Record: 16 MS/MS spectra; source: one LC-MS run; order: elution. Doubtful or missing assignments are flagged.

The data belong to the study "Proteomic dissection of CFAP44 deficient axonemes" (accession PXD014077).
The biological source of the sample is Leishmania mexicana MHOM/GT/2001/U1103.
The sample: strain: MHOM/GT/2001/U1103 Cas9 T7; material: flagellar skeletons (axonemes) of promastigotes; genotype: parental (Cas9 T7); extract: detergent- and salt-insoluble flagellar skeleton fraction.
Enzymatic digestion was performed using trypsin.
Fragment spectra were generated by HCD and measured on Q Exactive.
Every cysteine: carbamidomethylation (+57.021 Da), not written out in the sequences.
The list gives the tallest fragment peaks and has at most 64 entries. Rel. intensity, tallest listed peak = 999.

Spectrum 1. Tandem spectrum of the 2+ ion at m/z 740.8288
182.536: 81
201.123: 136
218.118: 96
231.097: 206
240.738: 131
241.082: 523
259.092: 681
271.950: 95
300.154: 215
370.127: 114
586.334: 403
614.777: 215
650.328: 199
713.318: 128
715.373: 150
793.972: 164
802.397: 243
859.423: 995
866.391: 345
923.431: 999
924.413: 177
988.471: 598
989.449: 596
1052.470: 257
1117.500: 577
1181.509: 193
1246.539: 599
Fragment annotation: {"300.154": "b3", "586.334": "y5-CH4SO", "650.328": "y5", "715.373": "y6-CH4SO", "859.423": "y8-CH4SO", "866.391": "y7", "923.431": "y8", "988.471": "y9-CH4SO", "1052.470": "y9", "1181.509": "y10"}
Best candidate: AVEEEGSEAREM(ox)K 0.90
Precursor mass error: -5.5 ppm; Precursor neutral mass: 1479.643 Da

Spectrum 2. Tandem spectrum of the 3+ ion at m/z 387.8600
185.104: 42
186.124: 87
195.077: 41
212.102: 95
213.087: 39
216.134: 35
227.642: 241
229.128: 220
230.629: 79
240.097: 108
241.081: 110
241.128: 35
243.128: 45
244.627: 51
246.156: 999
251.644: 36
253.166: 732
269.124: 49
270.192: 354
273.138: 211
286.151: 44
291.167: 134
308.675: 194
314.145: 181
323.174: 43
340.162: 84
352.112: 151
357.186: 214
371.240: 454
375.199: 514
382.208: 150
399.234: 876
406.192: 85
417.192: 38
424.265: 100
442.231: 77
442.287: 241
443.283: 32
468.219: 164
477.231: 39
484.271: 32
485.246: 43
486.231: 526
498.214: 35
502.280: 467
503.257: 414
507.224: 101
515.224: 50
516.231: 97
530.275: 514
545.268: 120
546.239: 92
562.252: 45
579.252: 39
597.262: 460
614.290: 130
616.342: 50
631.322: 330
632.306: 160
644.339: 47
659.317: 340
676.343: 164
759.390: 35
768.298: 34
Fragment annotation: {"229.128": "y2-NH3", "243.128": "y4-H2O^2", "246.156": "y2", "253.166": "b2-NH3", "270.192": "b2", "286.151": "internal-RE", "357.186": "y3-H2O", "371.240": "a3", "375.199": "y3", "382.208": "b3-NH3", "399.234": "b3", "417.192": "internal-REM", "485.246": "y4-H2O", "486.231": "y4-NH3", "502.280": "a4", "503.257": "y4", "516.231": "y8-NH3^2", "530.275": "b4", "614.290": "y5-H2O", "631.322": "a5", "659.317": "b5"}
Best candidate: IREMEQEAR 0.99
Precursor mass error: -2.3 ppm; Precursor neutral mass: 1160.558 Da

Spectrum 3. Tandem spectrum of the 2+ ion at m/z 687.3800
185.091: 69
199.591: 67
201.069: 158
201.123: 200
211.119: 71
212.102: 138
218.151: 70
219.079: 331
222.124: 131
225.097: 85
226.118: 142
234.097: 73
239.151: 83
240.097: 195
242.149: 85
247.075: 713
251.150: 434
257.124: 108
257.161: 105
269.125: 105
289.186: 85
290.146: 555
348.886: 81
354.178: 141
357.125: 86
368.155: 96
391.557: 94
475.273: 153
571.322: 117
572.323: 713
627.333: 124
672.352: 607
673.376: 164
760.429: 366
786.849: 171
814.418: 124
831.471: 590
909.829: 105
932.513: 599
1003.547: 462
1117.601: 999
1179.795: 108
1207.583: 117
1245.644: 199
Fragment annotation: {"239.151": "b2-H2O", "257.161": "b2", "354.178": "b3-NH3", "760.429": "y8", "831.471": "y9", "932.513": "y10", "1003.547": "y11", "1117.601": "y12", "1245.644": "y13"}
Best candidate: KQNATASATIAAAR 0.90
Precursor mass error: +2.3 ppm; Precursor neutral mass: 1372.745 Da

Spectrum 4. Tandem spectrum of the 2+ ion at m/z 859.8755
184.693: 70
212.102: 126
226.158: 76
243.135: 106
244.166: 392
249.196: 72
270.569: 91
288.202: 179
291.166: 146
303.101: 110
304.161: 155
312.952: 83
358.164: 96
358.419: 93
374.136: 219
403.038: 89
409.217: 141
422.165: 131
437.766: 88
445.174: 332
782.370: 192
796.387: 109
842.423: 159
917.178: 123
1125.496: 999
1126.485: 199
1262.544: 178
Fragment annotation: {"212.102": "b2", "304.161": "y2", "445.174": "internal-PMDT", "782.370": "y6", "1125.496": "y9", "1262.544": "y10"}
Best candidate: NPSASHPMDTTFEER 0.90
Precursor mass error: -0.1 ppm; Precursor neutral mass: 1717.736 Da

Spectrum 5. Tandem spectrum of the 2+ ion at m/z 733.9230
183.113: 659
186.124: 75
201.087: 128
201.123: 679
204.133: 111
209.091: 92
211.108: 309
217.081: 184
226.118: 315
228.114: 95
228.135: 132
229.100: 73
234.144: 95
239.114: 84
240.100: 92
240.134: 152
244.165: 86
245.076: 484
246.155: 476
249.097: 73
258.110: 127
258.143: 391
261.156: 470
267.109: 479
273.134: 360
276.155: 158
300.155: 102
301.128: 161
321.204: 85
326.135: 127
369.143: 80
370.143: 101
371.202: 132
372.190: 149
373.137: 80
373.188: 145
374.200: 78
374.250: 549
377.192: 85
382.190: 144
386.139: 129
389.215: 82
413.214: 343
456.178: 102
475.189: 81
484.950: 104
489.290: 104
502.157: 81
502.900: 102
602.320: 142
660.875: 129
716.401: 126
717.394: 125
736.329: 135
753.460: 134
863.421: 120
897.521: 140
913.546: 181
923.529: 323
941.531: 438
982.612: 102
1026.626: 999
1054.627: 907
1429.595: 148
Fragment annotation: {"258.143": "y2-H2O", "276.155": "y2", "413.214": "y3", "660.875": "b11^2", "753.460": "b6", "913.546": "a8", "923.529": "b8-H2O", "941.531": "b8", "1026.626": "a9", "1054.627": "b9"}
Best candidate: LRELLQSTIHEK 0.90
Precursor mass error: +4.2 ppm; Precursor neutral mass: 1465.831 Da

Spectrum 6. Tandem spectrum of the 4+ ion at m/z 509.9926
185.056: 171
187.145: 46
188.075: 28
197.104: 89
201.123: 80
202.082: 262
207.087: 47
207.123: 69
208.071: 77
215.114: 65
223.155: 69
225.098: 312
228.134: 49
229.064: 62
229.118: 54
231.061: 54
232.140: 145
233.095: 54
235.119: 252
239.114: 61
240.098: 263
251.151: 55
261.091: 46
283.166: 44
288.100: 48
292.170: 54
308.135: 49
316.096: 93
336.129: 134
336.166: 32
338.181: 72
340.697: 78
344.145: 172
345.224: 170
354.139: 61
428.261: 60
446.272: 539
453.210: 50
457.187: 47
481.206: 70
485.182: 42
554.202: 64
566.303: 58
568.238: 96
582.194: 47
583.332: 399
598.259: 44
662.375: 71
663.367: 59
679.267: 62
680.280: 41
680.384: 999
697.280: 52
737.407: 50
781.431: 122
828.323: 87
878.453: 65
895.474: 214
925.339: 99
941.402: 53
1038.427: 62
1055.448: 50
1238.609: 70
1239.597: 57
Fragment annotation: {"185.056": "b2-NH3", "197.104": "internal-SH-CO", "201.123": "internal-LD-CO", "202.082": "b2", "207.087": "internal-SH-H2O", "207.123": "internal-PH-CO", "215.114": "y2-NH3", "223.155": "internal-HL-CO", "225.098": "internal-SH", "228.134": "internal-LN", "229.118": "internal-LD", "231.061": "internal-DD", "232.140": "y2", "233.095": "internal-ME-CO", "235.119": "internal-PH", "239.114": "internal-HT", "251.151": "internal-HL", "261.091": "internal-ME", "283.166": "y5-H2O^2", "292.170": "y5^2", "316.096": "b3-NH3", "336.129": "internal-ESH-H2O", "336.166": "internal-TPH", "338.181": "internal-SHL", "340.697": "y6^2", "344.145": "internal-LDD", "345.224": "y3", "354.139": "internal-ESH", "428.261": "y4-H2O", "446.272": "y4", "453.210": "internal-SHLD", "481.206": "internal-HLDD", "485.182": "internal-MESH", "566.303": "y5-NH3", "583.332": "y5", "662.375": "y6-H2O", "680.384": "y6", "781.431": "y7", "878.453": "y8-NH3", "895.474": "y8", "1238.609": "y11"}
Best candidate: SNMESHLDDLNTPHTIGR 0.99
Precursor mass error: +1.5 ppm; Precursor neutral mass: 2035.941 Da

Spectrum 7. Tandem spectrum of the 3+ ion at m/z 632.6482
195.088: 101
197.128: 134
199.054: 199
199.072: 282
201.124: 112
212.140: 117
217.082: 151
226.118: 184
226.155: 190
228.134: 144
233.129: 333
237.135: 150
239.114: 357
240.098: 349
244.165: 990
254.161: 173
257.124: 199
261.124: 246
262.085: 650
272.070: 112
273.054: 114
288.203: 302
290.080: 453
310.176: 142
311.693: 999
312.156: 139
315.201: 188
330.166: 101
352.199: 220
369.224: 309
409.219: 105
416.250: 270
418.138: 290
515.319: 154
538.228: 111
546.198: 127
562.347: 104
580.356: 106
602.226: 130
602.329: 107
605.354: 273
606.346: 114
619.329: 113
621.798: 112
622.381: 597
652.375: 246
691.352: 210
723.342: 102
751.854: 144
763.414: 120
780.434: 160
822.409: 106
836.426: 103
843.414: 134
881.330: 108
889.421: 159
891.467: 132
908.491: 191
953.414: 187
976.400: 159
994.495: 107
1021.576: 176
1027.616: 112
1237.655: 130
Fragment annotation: {"226.155": "y2-H2O", "244.165": "y2", "262.085": "a2", "272.070": "b2-H2O", "290.080": "b2", "312.156": "internal-LSE-H2O", "315.201": "y3", "330.166": "internal-LSE", "409.219": "internal-HVTA", "416.250": "y4", "418.138": "b3", "515.319": "y5", "546.198": "b4", "619.329": "y11^2", "652.375": "y6", "763.414": "y7-NH3", "780.434": "y7", "891.467": "y8-NH3", "908.491": "y8", "1021.576": "y9", "1237.655": "y11"}
Best candidate: CEQQLSELQQHVTAPK 0.99
Precursor mass error: +1.1 ppm; Precursor neutral mass: 1894.923 Da

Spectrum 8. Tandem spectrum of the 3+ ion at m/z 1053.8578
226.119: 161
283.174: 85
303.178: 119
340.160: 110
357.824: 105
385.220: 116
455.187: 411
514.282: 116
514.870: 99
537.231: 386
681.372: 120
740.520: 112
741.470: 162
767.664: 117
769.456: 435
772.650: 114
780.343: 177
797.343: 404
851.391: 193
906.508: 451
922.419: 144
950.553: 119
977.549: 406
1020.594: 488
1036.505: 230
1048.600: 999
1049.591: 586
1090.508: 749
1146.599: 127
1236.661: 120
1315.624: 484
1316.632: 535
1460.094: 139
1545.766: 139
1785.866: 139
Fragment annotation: {"226.119": "internal-PQ", "340.160": "y6^2", "385.220": "b3", "455.187": "internal-PQND", "537.231": "y4", "769.456": "b7", "780.343": "y7", "851.391": "y8", "906.508": "b8", "922.419": "y9", "977.549": "b9", "1020.594": "a10", "1048.600": "b10", "1090.508": "y11", "1315.624": "y14", "1316.632": "y14 iso1"}
Best candidate: RVESLLAHAAPQNDINDPGAPAAATAATCEK 0.90
Precursor mass error: +3.2 ppm; Precursor neutral mass: 3158.552 Da

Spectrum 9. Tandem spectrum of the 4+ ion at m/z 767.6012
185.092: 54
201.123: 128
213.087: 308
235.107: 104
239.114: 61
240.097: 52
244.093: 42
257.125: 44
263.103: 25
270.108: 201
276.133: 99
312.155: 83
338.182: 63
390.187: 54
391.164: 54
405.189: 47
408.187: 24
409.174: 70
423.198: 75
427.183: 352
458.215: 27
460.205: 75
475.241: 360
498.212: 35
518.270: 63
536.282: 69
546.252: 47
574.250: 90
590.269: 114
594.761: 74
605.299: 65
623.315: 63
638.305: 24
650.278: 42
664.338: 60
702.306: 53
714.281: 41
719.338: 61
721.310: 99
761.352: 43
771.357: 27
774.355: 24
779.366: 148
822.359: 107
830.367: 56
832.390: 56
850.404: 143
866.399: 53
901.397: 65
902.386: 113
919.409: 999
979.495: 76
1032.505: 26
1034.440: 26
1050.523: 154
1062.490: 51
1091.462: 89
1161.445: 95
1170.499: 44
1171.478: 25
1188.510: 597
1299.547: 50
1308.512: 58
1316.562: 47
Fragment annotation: {"185.092": "internal-SP", "201.123": "b2", "213.087": "internal-PD", "235.107": "internal-DF-CO", "239.114": "internal-HT", "244.093": "internal-QD", "257.125": "internal-QQ", "263.103": "internal-DF", "270.108": "internal-PGD", "276.133": "internal-FQ", "312.155": "internal-PDV", "338.182": "y2", "391.164": "internal-DFQ", "423.198": "internal-PSHT", "427.183": "internal-PDVD", "458.215": "y3-NH3", "460.205": "y7^2", "475.241": "y3", "536.282": "internal-PSHTI", "574.250": "internal-PDVDF", "590.269": "y4", "594.761": "y10^2", "605.299": "b6-H2O", "623.315": "b6", "650.278": "y11-NH3^2", "664.338": "internal-PSHTIQ", "702.306": "internal-PDVDFQ", "721.310": "y5", "822.359": "y6", "901.397": "y7-H2O", "902.386": "y7-NH3", "919.409": "y7", "979.495": "b9", "1032.505": "b10-H2O", "1034.440": "y8", "1050.523": "b10", "1091.462": "y9", "1170.499": "y10-H2O", "1171.478": "y10-NH3", "1188.510": "y10", "1299.547": "y11-NH3", "1316.562": "y11"}
Best candidate: LSPSHTIQDAPDVDFQQPGDPTMDHYR 0.99
Precursor mass error: -0.7 ppm; Precursor neutral mass: 3066.376 Da

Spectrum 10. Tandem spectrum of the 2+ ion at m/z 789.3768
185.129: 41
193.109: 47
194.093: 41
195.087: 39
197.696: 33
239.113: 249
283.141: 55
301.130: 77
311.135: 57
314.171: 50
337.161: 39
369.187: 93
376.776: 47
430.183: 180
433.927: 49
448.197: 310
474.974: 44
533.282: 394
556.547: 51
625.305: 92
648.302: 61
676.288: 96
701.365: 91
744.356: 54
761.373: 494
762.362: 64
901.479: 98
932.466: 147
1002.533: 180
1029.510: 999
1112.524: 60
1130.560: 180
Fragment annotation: {"239.113": "internal-HT", "283.141": "a2", "301.130": "internal-YH", "311.135": "b2", "430.183": "b3-H2O", "448.197": "b3", "533.282": "y4", "625.305": "y11-H2O^2", "648.302": "y5", "744.356": "y6-H2O", "762.362": "y6", "932.466": "y8", "1029.510": "y9", "1130.560": "y10"}
Best candidate: FYHTPGLNDWTAR 0.99
Precursor mass error: -2.0 ppm; Precursor neutral mass: 1576.739 Da

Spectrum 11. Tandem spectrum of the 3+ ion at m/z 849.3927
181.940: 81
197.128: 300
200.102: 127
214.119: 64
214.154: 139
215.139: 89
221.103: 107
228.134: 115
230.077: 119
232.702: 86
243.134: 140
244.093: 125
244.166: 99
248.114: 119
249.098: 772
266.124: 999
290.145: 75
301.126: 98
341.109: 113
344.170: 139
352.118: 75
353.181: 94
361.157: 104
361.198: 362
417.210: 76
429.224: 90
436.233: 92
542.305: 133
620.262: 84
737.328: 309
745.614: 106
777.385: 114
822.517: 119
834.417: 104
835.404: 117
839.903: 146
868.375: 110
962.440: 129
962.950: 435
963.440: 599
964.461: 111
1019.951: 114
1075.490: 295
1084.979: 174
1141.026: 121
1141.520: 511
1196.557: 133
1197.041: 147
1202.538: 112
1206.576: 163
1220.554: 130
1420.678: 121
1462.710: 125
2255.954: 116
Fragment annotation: {"200.102": "internal-AQ", "215.139": "internal-LE-CO", "230.077": "internal-DN", "243.134": "internal-LE", "248.114": "b2-H2O", "249.098": "b2-NH3", "266.124": "b2", "290.145": "y2", "353.181": "y5-NH3^2", "361.198": "b3-H2O", "417.210": "y6-H2O^2", "429.224": "y3-NH3", "542.305": "y4-NH3", "737.328": "b6", "834.417": "y6-NH3", "839.903": "y13^2", "868.375": "b7", "962.440": "y15^2", "963.440": "y7-NH3", "1019.951": "y16^2", "1075.490": "y17-H2O^2", "1141.026": "y18^2", "1196.557": "y19-NH3^2", "1220.554": "y9-NH3"}
Best candidate: HQLEDNMAQLEQEEEYLRDR 0.90
Precursor mass error: +2.3 ppm; Precursor neutral mass: 2545.156 Da

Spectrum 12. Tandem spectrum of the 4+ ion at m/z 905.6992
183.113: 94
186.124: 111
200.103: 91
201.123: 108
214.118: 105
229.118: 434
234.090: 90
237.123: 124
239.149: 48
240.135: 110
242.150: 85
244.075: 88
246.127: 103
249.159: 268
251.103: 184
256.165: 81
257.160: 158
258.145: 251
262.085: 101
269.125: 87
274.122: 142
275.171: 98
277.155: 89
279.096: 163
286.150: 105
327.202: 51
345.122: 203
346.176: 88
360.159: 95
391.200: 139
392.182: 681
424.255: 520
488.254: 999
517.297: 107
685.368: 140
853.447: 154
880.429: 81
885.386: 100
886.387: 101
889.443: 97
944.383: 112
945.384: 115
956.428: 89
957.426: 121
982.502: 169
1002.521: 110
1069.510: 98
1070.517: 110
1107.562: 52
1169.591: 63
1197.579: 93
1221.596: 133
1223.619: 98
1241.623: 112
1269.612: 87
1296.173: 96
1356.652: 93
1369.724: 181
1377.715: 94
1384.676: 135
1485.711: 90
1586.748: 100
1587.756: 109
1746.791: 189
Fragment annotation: {"201.123": "a2", "229.118": "b2", "257.160": "y2-H2O", "258.145": "y2-NH3", "275.171": "y2", "392.182": "b3", "517.297": "y4", "685.368": "y11^2", "1369.724": "y11", "1485.711": "b25-H2O^2"}
Best candidate: LDYLCTTYNNLSSSLRPHDERPLIEDELQK 0.60
Precursor neutral mass: 3618.768 Da

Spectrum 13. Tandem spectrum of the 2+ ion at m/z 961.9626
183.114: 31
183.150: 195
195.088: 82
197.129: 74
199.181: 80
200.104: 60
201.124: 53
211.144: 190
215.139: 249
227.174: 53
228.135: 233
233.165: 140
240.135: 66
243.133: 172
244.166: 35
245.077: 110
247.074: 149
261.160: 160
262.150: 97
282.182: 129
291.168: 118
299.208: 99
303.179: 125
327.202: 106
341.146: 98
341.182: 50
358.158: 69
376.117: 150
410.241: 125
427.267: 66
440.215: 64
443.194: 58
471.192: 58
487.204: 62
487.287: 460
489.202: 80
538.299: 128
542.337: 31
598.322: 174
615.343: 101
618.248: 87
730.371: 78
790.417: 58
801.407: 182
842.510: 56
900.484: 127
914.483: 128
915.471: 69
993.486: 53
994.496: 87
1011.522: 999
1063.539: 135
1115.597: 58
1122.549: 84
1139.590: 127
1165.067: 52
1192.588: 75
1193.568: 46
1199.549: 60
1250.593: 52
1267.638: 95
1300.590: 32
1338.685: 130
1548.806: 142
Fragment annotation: {"215.139": "a2", "243.133": "b2", "291.168": "y3", "341.146": "internal-DQP", "341.182": "internal-PVGS", "358.158": "internal-DEL", "376.117": "internal-MDE", "440.215": "internal-DQPV", "471.192": "b4-H2O", "487.204": "internal-DELE", "487.287": "y5", "489.202": "b4", "598.322": "y6-NH3", "615.343": "y6", "618.248": "b5", "730.371": "y7", "801.407": "y8", "900.484": "y9", "1063.539": "y10", "1192.588": "y11"}
Best candidate: EIMDELEYVADQPVGSK 0.90
Precursor mass error: +6.6 ppm; Precursor neutral mass: 1921.911 Da

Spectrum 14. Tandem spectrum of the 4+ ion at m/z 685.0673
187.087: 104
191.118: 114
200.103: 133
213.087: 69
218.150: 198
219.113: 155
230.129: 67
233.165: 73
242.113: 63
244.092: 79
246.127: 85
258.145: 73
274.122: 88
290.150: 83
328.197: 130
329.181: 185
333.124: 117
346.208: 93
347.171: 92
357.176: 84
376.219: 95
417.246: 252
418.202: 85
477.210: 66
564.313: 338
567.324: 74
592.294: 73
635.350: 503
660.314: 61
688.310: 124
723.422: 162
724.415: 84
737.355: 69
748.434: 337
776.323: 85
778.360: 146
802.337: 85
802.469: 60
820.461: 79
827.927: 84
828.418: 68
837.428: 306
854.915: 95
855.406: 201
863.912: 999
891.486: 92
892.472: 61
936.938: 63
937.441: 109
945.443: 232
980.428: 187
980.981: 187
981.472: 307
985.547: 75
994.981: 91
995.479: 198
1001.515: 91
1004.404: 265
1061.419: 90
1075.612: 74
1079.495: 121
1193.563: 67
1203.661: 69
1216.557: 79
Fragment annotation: {"258.145": "y2-NH3", "333.124": "b3", "376.219": "y3", "592.294": "y5", "776.323": "b7", "778.360": "y6", "980.428": "y8", "981.472": "y16^2", "1079.495": "y9", "1216.557": "y10"}
Best candidate: TACLSNEEFIQDLHVSDWSETQK 0.90
Precursor mass error: +2.3 ppm; Precursor neutral mass: 2736.240 Da
Probable second peptide in the scan: LCREENSDGVVRVPDYVIAFAQAK, 4+, precursor 684.85. Ions: y2 218.150, b2 274.122, y3 346.208, y4 417.246, y5 564.313, y6 635.350, b5 688.310, y7 748.434, b8 1004.404

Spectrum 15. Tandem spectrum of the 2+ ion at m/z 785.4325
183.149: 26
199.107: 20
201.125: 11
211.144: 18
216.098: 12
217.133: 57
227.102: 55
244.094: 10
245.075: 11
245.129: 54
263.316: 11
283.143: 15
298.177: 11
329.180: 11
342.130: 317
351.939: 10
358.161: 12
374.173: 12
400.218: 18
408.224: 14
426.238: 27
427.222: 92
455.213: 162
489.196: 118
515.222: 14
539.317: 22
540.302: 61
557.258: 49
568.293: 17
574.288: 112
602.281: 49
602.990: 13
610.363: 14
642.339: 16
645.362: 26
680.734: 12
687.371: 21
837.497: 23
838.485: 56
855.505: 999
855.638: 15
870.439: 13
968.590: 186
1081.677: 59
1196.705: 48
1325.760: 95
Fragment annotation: {"183.149": "internal-IP-CO", "199.107": "internal-PE-CO", "201.125": "internal-LS", "211.144": "internal-IP", "216.098": "internal-SQ", "217.133": "a2", "227.102": "internal-PE", "245.075": "internal-ED", "245.129": "b2", "298.177": "internal-PLS", "329.180": "internal-LSQ", "342.130": "internal-PED", "358.161": "internal-EDL", "374.173": "b3", "400.218": "internal-SQIA", "426.238": "internal-PLSQ", "455.213": "internal-PEDL", "489.196": "b4", "539.317": "internal-PLSQI", "574.288": "a5", "602.281": "b5", "645.362": "y6", "837.497": "y8-H2O", "838.485": "y8-NH3", "855.505": "y8", "968.590": "y9", "1081.677": "y10", "1196.705": "y11", "1325.760": "y12"}
Best candidate: FPEDLIPLSQIAAR 0.90
Precursor mass error: -3.7 ppm; Precursor neutral mass: 1568.850 Da

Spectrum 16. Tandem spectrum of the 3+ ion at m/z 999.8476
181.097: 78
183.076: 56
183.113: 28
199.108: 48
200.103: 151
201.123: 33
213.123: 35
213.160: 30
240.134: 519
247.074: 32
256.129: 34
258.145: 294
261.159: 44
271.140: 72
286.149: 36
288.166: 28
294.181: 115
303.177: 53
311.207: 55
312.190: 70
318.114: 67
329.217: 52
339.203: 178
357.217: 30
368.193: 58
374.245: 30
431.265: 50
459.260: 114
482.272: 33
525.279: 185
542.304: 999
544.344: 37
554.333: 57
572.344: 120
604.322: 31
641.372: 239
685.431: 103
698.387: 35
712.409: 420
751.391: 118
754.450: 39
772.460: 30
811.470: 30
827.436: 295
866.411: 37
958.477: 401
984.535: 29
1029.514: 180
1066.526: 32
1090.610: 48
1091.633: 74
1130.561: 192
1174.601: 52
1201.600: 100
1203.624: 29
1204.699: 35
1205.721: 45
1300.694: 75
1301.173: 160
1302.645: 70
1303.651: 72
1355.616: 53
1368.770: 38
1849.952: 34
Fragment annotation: {"181.097": "internal-PT-H2O", "183.113": "internal-VT-H2O", "199.108": "internal-PT", "200.103": "internal-AQ", "201.123": "internal-VT", "240.134": "b3-H2O", "247.074": "internal-MD", "258.145": "b3", "261.159": "internal-LF", "271.140": "internal-AAQ", "286.149": "y2-NH3", "294.181": "internal-PTL-H2O", "303.177": "y2", "312.190": "internal-PTL", "318.114": "internal-AMD", "329.217": "a4", "339.203": "b4-H2O", "357.217": "b4", "368.193": "internal-PAAQ", "374.245": "internal-LFL", "459.260": "internal-PTLF", "525.279": "y5-NH3", "542.304": "y5", "572.344": "internal-PTLFL", "641.372": "y6", "685.431": "internal-PTLFLL", "712.409": "y7", "827.436": "y8", "958.477": "y9", "1029.514": "y10", "1130.561": "y11", "1201.600": "y12", "1302.645": "y13", "1303.651": "y13 iso1", "1849.952": "b18-H2O"}
Best candidate: GVTVPTLFLLSTESSYTATAMDAVPAAQR 0.90
Precursor mass error: +1.5 ppm; Precursor neutral mass: 2996.521 Da